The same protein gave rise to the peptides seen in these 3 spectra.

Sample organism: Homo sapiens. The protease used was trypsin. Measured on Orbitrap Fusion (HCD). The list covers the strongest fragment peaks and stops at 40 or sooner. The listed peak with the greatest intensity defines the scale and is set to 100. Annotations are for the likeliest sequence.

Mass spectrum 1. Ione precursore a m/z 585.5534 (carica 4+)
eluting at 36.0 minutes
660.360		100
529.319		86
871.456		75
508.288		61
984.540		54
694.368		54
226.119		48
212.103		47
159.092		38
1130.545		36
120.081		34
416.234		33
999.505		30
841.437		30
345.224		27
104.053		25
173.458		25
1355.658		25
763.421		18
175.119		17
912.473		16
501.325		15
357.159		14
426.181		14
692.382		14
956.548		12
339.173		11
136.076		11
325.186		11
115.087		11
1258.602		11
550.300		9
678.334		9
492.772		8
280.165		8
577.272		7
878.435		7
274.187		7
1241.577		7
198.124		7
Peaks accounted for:
- 175.119: y1
- 274.187: y2
- 345.224: y3
- 508.288: y4
- 694.368: y5
- 841.437: y6
- 912.473: y7
- 999.505: y8
- 1130.545: y9
- 1258.602: y10
- 1355.658: y11
- 678.334: y11 2+
- 416.234: b2
- 529.319: b3
- 660.360: b4
- 871.456: b6
- 984.540: b7
- 339.173: y5-NH3 2+
- 1241.577: y10-NH3
- 501.325: a3
- 956.548: a7
- 198.124: internal PQ-CO
- 212.103: internal PN
- 226.119: internal PQ
- 325.186: internal PNI
- 357.159: internal PQM
- 550.300: internal PNIPQ
- 104.053: imm M
- 120.081: imm F
- 136.076: imm Y
- 159.092: imm W
Best candidate: (+229.16)-GEIMPNIPQMSAFWYAVR - confident

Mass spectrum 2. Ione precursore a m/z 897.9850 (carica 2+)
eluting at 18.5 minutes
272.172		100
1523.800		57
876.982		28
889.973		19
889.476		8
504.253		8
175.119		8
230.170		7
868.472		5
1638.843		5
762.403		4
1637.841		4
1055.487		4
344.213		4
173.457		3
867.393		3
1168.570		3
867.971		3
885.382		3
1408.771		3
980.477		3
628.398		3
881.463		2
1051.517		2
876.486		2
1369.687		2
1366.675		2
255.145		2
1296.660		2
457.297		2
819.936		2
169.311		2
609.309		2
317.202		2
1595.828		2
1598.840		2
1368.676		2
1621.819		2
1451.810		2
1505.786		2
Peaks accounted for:
- 175.119: y1
- 272.172: y2
- 317.202: b1
- 609.309: b3
- 867.393: b5
- 980.477: b6
- 1051.517: b7
- 1408.771: b8
- 1523.800: b9
- 762.403: b9 2+
- 255.145: y2-NH3
- 1505.786: b9-H2O
- 889.476: parent-NH3 2+
- 230.170: cleaved tag
Best candidate: (+229.16)-SYEEELAK(+229.16)DPR - confident

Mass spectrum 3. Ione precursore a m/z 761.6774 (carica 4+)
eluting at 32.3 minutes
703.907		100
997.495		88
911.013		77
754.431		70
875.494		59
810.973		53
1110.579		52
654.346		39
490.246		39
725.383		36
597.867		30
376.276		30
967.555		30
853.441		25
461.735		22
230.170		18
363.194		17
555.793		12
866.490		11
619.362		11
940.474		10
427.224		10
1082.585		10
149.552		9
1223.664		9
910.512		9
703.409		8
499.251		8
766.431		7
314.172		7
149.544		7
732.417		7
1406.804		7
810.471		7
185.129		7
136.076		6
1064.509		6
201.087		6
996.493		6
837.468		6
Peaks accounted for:
- 376.276: y1
- 619.362: y3
- 766.431: y4
- 837.468: y5
- 597.867: y6 2+
- 1406.804: y8
- 703.907: y8 2+
- 754.431: y9 2+
- 810.973: y10 2+
- 875.494: y11 2+
- 911.013: y12 2+
- 967.555: y13 2+
- 654.346: b4
- 725.383: b5
- 853.441: b6
- 940.474: b7
- 997.495: b8
- 1110.579: b9
- 1223.664: b10
- 866.490: y11-H2O 2+
- 1082.585: a9
- 185.129: internal LA
- 201.087: internal AE
- 314.172: internal LAE
- 136.076: imm Y
- 230.170: cleaved tag
Best candidate: (+229.16)-FGGYAQSGLLAEITPDK(+229.16)AFQDK(+229.16) - confident

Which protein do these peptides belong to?
Maltose/maltodextrin-binding periplasmic protein (malE, P0AEX9, Escherichia coli).

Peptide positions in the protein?
FGGYAQSGLLAEITPDKAFQDK (93-114), SYEEELAKDPR (332-342), GEIMPNIPQMSAFWYAVR (353-370).

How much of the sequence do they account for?
51 of 396 amino acid residues (13%).